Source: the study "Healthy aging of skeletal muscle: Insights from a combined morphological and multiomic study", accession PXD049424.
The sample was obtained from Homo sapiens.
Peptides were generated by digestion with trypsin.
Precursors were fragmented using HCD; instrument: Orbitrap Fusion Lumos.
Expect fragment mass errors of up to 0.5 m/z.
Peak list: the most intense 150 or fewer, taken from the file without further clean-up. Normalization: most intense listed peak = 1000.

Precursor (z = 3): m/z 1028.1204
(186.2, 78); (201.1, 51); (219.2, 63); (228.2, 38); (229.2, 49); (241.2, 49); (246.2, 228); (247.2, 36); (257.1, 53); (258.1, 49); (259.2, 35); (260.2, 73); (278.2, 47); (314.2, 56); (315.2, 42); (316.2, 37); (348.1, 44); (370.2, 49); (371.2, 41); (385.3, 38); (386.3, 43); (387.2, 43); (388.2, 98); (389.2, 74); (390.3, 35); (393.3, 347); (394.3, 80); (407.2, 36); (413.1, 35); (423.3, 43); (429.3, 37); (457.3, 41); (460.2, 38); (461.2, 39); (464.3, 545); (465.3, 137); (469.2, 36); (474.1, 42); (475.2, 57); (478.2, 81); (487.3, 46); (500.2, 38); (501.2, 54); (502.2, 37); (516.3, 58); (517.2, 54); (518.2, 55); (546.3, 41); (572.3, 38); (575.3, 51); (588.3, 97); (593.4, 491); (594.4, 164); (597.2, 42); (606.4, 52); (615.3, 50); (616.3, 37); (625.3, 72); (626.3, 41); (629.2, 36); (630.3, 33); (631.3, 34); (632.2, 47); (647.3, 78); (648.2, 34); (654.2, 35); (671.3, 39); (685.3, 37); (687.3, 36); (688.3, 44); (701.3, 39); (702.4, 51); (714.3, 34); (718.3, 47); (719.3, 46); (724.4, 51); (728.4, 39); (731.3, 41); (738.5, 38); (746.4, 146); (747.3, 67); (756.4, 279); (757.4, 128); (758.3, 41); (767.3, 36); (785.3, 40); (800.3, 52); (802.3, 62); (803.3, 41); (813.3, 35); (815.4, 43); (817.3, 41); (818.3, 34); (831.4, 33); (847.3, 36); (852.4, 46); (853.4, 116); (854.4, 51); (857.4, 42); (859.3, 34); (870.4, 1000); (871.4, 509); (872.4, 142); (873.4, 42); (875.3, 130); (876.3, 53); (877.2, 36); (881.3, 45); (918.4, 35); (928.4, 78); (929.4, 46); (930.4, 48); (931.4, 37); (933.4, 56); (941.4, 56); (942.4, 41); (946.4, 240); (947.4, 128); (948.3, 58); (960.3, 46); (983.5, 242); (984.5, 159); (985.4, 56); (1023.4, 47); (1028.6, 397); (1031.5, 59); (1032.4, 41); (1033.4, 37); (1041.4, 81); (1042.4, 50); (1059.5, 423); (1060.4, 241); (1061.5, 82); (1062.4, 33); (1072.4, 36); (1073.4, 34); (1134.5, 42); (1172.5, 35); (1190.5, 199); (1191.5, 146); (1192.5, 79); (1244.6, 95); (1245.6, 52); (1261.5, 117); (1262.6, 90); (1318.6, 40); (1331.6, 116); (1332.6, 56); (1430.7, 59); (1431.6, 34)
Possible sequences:
  MKEEEVEALMAGQEDSNGC[+47.9847]INYEAFVK 0.90
Modifications: trioxidation on C19 | Formula: C128H200N32O50S3 | Calculated mass: 3081.3253 Da | Explained intensity: 57% | Backbone bonds with an ion: 18 of 26 | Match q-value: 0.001 | Taxon: Homo sapiens | Neutral mass: 3081.339 Da | Order taken from the database: M1-K2, A8-L9, Q13-N17, V26-K27
Peak identities: 246.2: y2, 260.2: b2, 393.3: y3, 394.3: y3 isotope, 464.3: y4, 465.3: y4 isotope, 500.2: b4-H2O, 501.2: b4-NH3, 518.2: b4, 575.3: y5-H2O, 593.4: y5, 594.4: y5 isotope, 629.2: b5-H2O, 647.3: b5, 648.2: b5 isotope, 746.4: b6, 747.3: b6 isotope, 756.4: y6, 757.4: y6 isotope, 852.4: y7-H2O, 853.4: y7-NH3, 854.4: y7-NH3 isotope, 857.4: b7-H2O, 870.4: y7, 871.4: y7 isotope, 875.3: b7, 876.3: b7 isotope, 928.4: b8-H2O, 946.4: b8 or b17^2, 983.5: y8, 984.5: y8 isotope, 1041.4: b19-H2O^2 or b9-H2O, 1059.5: b9, 1060.4: b9 isotope, 1134.5: y9, 1172.5: b10-H2O, 1190.5: b10, 1191.5: y10, 1192.5: y10 isotope, 1244.6: b11-NH3, 1261.5: b11, 1262.6: b11 isotope, 1318.6: b12